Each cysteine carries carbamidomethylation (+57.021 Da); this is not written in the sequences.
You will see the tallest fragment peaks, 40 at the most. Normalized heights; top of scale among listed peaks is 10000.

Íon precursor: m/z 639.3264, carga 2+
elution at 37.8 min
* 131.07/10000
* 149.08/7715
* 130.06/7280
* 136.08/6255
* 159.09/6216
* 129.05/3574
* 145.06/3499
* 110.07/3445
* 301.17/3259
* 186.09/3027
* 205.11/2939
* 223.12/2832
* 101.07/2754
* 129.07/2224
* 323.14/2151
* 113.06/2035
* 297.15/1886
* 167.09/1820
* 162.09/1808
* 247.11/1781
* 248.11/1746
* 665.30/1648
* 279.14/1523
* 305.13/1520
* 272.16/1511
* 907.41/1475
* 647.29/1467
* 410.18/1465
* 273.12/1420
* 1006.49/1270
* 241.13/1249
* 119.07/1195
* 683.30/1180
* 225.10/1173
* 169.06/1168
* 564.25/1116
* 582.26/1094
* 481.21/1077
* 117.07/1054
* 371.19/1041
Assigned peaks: 101.07 Imm-Q | 272.16 b3 | 907.41 y8 | 1006.49 y9
Shortlist: {"SAIVMQESGEVK": "30%"}
Neutral mass: 1276.638 Da

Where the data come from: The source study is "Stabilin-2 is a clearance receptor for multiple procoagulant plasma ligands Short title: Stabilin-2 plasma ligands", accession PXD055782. The biological source of the sample is Homo sapiens. Conditions of this sample: material: cultured cells incubated with human plasma; treatment: human plasma and biotin (TurboID proximity labeling); extract: streptavidin pull-down of biotinylated proteins. The proteins had been digested by trypsin. MS instrument: Q Exactive | fragmentation: HCD.